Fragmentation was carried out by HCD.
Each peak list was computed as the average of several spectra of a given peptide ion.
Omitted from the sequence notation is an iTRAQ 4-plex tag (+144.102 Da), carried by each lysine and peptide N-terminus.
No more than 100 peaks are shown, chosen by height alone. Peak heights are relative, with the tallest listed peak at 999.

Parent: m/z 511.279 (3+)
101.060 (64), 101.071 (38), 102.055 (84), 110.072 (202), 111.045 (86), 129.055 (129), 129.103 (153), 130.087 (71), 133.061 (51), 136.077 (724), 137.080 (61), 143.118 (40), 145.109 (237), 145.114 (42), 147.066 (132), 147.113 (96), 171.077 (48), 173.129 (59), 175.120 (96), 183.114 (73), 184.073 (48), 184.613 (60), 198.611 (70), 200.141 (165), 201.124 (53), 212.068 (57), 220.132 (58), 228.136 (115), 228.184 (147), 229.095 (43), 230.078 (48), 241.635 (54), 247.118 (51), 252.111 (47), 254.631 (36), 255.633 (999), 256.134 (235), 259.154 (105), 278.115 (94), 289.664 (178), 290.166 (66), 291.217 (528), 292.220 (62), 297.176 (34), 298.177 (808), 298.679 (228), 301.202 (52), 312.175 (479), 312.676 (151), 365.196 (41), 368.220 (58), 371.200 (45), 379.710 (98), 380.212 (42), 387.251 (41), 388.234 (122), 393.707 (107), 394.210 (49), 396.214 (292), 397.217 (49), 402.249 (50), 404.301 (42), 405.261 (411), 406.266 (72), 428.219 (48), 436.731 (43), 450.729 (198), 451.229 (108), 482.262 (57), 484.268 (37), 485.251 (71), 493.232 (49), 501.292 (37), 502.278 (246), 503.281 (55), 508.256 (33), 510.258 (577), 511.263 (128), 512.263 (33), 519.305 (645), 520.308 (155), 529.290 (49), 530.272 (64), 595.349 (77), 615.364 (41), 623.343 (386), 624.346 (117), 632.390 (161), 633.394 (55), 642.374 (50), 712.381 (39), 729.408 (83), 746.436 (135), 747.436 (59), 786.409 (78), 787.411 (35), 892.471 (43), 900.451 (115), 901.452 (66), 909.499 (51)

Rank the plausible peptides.
NHNIYNINNK
Confidence in the match: almost certain, 99%

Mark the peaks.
{"255.633": "b_3++", "136.077": "Imm-Y", "519.305": "y_3", "291.217": "y_1", "312.175": "b_4++", "405.261": "y_2", "623.343": "b_4", "396.214": "b_2", "502.278": "y_3-NH3", "145.109": "intact tag", "256.134": "b_3++ iso1", "110.072": "Imm-H", "450.729": "b_6++", "200.141": "internal NI-CO", "632.390": "y_4", "520.308": "y_3 iso1", "312.676": "b_4++ iso1", "746.436": "y_5", "388.234": "y_2-NH3", "624.346": "b_4 iso1", "900.451": "b_6", "228.136": "internal NI", "451.229": "b_6++ iso1", "393.707": "b_5++", "259.154": "b_1", "278.115": "internal YN", "729.408": "y_5-NH3", "786.409": "b_5", "595.349": "a_4", "406.266": "y_2 iso1", "198.611": "b_2++", "901.452": "b_6 iso1", "292.220": "y_1 iso1", "137.080": "Imm-Y iso1", "747.436": "y_5 iso1", "368.220": "a_2", "482.262": "a_3", "503.281": "y_3-NH3 iso1", "633.394": "y_4 iso1", "247.118": "b_3-NH3++", "909.499": "y_6", "493.232": "b_3-NH3", "397.217": "b_2 iso1", "394.210": "b_5++ iso1", "252.111": "internal HN", "229.095": "internal NN", "892.471": "y_6-NH3", "615.364": "y_4-NH3", "387.251": "y_2-H2O", "365.196": "internal HNI", "501.292": "y_3-H2O", "787.411": "b_5 iso1"}